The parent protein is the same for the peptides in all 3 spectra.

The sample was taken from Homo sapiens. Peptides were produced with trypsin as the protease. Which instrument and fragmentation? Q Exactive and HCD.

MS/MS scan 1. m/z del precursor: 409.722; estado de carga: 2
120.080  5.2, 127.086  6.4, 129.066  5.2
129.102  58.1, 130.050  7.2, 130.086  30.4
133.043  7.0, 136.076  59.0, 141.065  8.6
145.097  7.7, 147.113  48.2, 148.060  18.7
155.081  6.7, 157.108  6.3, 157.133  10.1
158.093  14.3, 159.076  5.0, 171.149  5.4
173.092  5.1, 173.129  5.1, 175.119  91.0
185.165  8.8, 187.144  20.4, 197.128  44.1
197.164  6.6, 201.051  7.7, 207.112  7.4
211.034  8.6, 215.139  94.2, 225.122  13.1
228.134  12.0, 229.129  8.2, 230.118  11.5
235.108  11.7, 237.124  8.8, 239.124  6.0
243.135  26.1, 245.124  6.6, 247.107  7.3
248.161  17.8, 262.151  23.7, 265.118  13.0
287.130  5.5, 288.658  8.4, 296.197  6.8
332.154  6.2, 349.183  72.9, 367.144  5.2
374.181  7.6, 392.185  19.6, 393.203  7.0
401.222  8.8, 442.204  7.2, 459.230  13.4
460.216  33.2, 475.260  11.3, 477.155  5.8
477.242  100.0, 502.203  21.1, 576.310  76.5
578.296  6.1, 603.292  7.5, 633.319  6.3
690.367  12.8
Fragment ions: [(175.119, "y1+"), (262.151, "y2+"), (349.183, "y3+"), (477.242, "y4+"), (239.124, "y4++"), (576.310, "y5+"), (288.658, "y5++"), (243.135, "b2+"), (157.108, "y1-H2O+"), (158.093, "y1-NH3+"), (245.124, "y2-NH3+"), (332.154, "y3-NH3+"), (459.230, "y4-H2O+"), (460.216, "y4-NH3+"), (230.118, "y4-H2O++"), (225.122, "b2-H2O+"), (215.139, "a2+"), (228.134, "int(VQ)")]
Match: ELVQSSR
Confidence in the match: 0.99

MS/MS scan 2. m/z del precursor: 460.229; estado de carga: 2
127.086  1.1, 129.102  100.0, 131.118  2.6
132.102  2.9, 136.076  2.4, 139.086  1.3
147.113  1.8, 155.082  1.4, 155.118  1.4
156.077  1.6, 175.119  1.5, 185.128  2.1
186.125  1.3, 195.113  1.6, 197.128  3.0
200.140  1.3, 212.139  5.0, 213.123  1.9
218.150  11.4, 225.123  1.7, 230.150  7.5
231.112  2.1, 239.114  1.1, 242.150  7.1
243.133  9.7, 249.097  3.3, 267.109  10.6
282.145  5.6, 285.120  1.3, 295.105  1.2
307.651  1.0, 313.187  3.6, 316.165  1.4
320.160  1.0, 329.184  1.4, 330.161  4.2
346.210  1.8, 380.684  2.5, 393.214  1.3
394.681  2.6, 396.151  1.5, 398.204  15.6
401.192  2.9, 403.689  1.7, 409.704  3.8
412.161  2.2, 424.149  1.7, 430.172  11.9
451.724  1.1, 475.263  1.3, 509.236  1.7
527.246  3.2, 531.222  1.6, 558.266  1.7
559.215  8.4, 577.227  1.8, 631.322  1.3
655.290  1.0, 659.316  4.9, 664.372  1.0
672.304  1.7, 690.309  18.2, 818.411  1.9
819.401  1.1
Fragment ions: [(132.102, "y1+"), (398.204, "y3+"), (527.246, "y4+"), (690.309, "y5+"), (818.411, "y6+"), (409.704, "y6++"), (230.150, "b2+"), (393.214, "b3+"), (659.316, "b5+"), (330.161, "b5++"), (394.681, "b6++"), (243.133, "y2-H2O+"), (509.236, "y4-H2O+"), (672.304, "y5-H2O+"), (401.192, "y6-NH3++"), (212.139, "b2-H2O+"), (213.123, "b2-NH3+"), (631.322, "a5+"), (396.151, "int(EHE)"), (412.161, "int(YEH-H2O)"), (430.172, "int(YEH)"), (558.266, "int(KYEH)"), (559.215, "int(YEHE)"), (136.076, "immonium Y")]
Match: TKYEHEL
Confidence in the match: 0.99

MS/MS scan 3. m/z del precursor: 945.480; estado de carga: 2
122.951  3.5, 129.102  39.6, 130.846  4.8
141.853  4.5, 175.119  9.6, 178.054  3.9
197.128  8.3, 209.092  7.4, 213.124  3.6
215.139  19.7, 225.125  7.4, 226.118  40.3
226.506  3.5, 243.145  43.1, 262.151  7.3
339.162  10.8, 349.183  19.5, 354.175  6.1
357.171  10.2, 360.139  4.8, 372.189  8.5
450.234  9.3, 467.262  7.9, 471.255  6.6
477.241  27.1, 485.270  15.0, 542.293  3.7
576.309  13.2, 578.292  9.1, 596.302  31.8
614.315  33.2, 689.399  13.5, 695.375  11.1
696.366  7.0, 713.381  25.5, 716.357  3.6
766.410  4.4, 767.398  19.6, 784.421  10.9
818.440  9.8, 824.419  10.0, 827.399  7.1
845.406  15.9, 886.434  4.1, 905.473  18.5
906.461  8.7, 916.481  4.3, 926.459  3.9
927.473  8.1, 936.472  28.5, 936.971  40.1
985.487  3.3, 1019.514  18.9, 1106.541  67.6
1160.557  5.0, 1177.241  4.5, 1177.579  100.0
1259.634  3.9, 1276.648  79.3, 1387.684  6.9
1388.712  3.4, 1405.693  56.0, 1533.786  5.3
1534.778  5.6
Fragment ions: [(175.119, "y1+"), (262.151, "y2+"), (349.183, "y3+"), (477.241, "y4+"), (576.309, "y5+"), (689.399, "y6+"), (818.440, "y7+"), (905.473, "y8+"), (1019.514, "y9+"), (1106.541, "y10+"), (1177.579, "y11+"), (1276.648, "y12+"), (1405.693, "y13+"), (1533.786, "y14+"), (767.398, "y14++"), (824.419, "y15++"), (485.270, "b4+"), (614.315, "b5+"), (713.381, "b6+"), (784.421, "b7+"), (985.487, "b9+"), (1160.557, "y11-NH3+"), (1259.634, "y12-NH3+"), (1387.684, "y13-H2O+"), (225.125, "b2-H2O+"), (339.162, "b3-H2O+"), (467.262, "b4-H2O+"), (596.302, "b5-H2O+"), (695.375, "b6-H2O+"), (766.410, "b7-H2O+"), (215.139, "a2+"), (936.472, "parent-H2O++"), (936.971, "parent-NH3++"), (243.145, "int(NK)"), (354.175, "int(NKE-H2O)"), (372.189, "int(NKE)"), (471.255, "int(NKEV)"), (1534.778, "y14+ M+1")]
Match: ELNKEVASNSELVQSSR
Confidence in the match: 0.99

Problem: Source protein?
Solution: Keratin, type I cytoskeletal 16 (KRT16, P08779).

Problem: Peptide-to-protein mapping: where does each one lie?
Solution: TKYEHEL (204-210), ELNKEVASNSELVQSSR (314-330), ELVQSSR (324-330).

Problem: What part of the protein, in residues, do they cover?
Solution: Coverage: 24 of 473 residues, 5%.